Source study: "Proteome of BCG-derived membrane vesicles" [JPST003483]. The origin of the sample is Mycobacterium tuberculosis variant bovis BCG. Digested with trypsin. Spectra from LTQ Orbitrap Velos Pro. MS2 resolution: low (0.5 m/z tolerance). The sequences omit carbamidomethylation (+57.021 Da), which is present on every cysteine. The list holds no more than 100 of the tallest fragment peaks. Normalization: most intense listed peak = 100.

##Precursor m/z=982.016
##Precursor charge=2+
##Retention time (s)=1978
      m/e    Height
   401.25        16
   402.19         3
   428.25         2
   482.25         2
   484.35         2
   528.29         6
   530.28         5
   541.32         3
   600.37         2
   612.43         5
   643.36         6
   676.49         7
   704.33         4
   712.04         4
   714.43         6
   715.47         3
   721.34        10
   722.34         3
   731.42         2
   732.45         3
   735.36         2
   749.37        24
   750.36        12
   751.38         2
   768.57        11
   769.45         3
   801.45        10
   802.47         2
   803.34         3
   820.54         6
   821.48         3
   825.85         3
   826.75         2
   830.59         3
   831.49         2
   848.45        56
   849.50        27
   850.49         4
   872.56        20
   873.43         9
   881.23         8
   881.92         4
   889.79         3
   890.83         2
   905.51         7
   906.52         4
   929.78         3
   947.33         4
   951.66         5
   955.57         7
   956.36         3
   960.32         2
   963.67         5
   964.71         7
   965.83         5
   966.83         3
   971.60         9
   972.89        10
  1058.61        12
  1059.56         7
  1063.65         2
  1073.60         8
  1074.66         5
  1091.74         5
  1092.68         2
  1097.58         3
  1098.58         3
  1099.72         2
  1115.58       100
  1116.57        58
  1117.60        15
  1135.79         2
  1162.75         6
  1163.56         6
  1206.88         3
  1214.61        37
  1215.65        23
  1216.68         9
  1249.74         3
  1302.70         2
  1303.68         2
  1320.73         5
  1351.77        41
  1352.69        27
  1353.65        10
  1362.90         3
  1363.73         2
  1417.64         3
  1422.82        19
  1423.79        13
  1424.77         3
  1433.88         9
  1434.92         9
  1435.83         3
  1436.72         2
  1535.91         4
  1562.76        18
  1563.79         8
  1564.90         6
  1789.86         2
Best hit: ALQDLAHVGSVASALEPER
Estimated probability: 99%
Could also be: n/a
Chemical formula: C84H139N25O29 | Monoisotopic mass: 1962.0171 Da | Matched intensity: 80% | Cleavages seen: 13 of 18 | Measured neutral mass: 1962.017 Da | Residues the ladder does not order: A1-D4, P17-R19
Assignments:
401.25,y3+
402.19,y3+ isotope
428.25,b4+
530.28,y4+
541.32,b5+
612.43,b6+
643.36,y5+
676.49,y13++
712.04,y14++
714.43,y6+
715.47,y6+ isotope
721.34,a7+
731.42,b7-H2O+
732.45,b7-NH3+
749.37,b7+
750.36,b7+ isotope
768.57,y15++
801.45,y7+
802.47,y7+ isotope
820.54,a8+
848.45,b8+
849.50,b8+ isotope
872.56,y8+
873.43,y8+ isotope
881.23,y17-H2O++
905.51,b9+
906.52,b9+ isotope
971.60,y9+
972.89,prec-H2O++
1058.61,y10+
1059.56,y10+ isotope
1063.65,a11+
1073.60,b11-H2O+
1091.74,b11+
1092.68,b11+ isotope
1097.58,y11-H2O+
1115.58,y11+
1116.57,y11+ isotope
1162.75,b12+
1214.61,y12+
1215.65,y12+ isotope
1249.74,b13+
1302.70,b14-H2O+
1303.68,b14-NH3+
1320.73,b14+
1351.77,y13+
1352.69,y13+ isotope
1422.82,y14+
1423.79,y14+ isotope
1433.88,b15+
1434.92,b15+ isotope
1535.91,y15+
1562.76,b16+
1563.79,b16+ isotope